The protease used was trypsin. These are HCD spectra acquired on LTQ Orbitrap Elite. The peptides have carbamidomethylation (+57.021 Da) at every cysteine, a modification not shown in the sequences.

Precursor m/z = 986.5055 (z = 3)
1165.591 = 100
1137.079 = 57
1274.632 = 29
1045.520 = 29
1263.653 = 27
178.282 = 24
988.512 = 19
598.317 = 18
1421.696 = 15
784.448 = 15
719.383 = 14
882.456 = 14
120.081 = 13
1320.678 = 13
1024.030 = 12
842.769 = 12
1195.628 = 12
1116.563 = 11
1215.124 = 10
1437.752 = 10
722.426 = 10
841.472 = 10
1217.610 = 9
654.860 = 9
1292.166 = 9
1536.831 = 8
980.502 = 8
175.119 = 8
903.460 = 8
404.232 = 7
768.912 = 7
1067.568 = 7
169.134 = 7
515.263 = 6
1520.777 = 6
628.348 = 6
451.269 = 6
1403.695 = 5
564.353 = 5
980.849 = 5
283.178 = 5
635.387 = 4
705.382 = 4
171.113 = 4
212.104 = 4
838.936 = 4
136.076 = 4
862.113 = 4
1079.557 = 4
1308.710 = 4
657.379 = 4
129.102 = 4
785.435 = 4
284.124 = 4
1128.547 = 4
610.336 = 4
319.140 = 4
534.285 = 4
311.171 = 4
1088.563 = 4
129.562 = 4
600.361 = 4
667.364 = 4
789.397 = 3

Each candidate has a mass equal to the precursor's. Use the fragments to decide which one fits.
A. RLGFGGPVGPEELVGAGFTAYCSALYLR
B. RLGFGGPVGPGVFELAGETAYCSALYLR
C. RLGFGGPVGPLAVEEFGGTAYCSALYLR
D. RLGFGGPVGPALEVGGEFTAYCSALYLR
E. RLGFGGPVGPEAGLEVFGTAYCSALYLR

E. b and y ions matched: 17 for A, 12 for B, 13 for C, 12 for D and 25 for E.

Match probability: 99%
Fragment ions: 120.081 -> Imm-F | 136.076 -> Imm-Y | 171.113 -> internal-LG | 175.119 -> y1 | 212.104 -> internal-GGP | 284.124 -> internal-GPE | 311.171 -> internal-GGPV | 319.140 -> internal-GFGG | 451.269 -> y3 | 534.285 -> b11(2+) | 564.353 -> y4 | 598.317 -> b13(2+) | 635.387 -> y5 | 654.860 -> b14(2+) | 667.364 -> b7-H2O | 719.383 -> b15(2+) | 722.426 -> y6 | 768.912 -> b16(2+) | 784.448 -> b8 | 841.472 -> b9 | 882.456 -> y7 | 980.502 -> parent-H2O(3+) | 980.849 -> parent-NH3(3+) | 1045.520 -> y8 | 1067.568 -> b11 | 1116.563 -> y9 | 1128.547 -> y21-NH3(2+) | 1137.079 -> y21(2+) | 1195.628 -> b13 | 1217.610 -> y10 | 1274.632 -> y11 | 1308.710 -> b14 | 1403.695 -> y12-H2O | 1421.696 -> y12 | 1437.752 -> b15 | 1520.777 -> y13 | 1536.831 -> b16